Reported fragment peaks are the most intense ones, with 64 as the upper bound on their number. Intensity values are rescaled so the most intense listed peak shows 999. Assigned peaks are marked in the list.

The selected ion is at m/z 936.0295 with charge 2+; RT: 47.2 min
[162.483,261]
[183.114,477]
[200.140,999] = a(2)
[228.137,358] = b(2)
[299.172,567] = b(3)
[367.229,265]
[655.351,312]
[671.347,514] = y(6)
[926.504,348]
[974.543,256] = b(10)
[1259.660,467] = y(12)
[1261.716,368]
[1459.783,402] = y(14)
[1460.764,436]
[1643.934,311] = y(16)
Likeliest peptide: QVALSLASGFLLHPAVTF
Probability correct: 90%
Mods: none | Molecular formula: C89H139N21O23 | Backbone bonds with an ion: 6 of 17 | Measured neutral mass: 1870.044 Da | Order taken from the database: Q1-V2, S5-L6, A7-F10, H13-F18

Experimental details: Conditions of this sample: organism: Plasmodium falciparum; strain: NF54; extract: streptavidin pull-down of biotinylated proteins; method: nanoLC-MS/MS Orbitrap Exploris 480 DDA positive mode. Cleaved with trypsin. Dissociation method: HCD.